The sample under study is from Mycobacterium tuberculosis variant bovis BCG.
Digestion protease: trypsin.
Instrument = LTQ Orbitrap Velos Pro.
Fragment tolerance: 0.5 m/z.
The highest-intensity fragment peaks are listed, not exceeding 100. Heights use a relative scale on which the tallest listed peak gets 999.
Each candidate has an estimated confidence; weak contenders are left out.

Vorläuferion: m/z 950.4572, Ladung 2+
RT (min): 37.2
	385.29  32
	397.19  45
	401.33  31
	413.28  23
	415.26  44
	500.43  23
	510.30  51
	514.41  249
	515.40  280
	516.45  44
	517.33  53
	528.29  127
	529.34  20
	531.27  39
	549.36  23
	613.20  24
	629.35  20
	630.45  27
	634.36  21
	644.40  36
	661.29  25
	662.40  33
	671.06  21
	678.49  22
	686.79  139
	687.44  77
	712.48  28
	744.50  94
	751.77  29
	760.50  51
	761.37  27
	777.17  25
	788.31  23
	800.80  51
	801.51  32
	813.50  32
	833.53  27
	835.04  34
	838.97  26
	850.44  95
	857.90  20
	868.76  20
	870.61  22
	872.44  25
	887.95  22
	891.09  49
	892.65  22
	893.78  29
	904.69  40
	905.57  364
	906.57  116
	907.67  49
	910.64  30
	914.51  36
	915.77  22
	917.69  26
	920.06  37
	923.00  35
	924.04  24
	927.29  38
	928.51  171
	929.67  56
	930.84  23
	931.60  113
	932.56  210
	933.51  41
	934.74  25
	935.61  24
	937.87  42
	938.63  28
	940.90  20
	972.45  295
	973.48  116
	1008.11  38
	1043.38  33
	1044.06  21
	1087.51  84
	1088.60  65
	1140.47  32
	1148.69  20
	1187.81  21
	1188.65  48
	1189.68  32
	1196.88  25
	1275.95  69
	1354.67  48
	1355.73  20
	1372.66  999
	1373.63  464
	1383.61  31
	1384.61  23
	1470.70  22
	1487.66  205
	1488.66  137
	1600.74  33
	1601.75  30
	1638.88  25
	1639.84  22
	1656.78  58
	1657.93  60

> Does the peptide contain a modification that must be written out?
No, none to report.

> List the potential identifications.
ISVLDPSTDPDGWSWPK
Chance of being right: 99%

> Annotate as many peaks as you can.
385.29 a4+, 510.30 b5-H2O+, 517.33 y4+, 528.29 b5+, 529.34 b5+ 13C, 686.79 y12++, 712.48 b7+, 744.50 y13++, 760.50 y6+, 761.37 y6+ 13C, 813.50 b8+, 850.44 y15++, 928.51 b9+, 929.67 b9+ 13C, 972.45 y8+, 973.48 y8+ 13C, 1087.51 y9+, 1088.60 y9+ 13C, 1188.65 y10+, 1189.68 y10+ 13C, 1354.67 y12-H2O+, 1355.73 y12-H2O+ 13C, 1372.66 y12+, 1373.63 y12+ 13C, 1383.61 b13+, 1384.61 b13+ 13C, 1470.70 b14+, 1487.66 y13+, 1488.66 y13+ 13C, 1600.74 y14+, 1601.75 y14+ 13C, 1656.78 b15+, 1657.93 b15+ 13C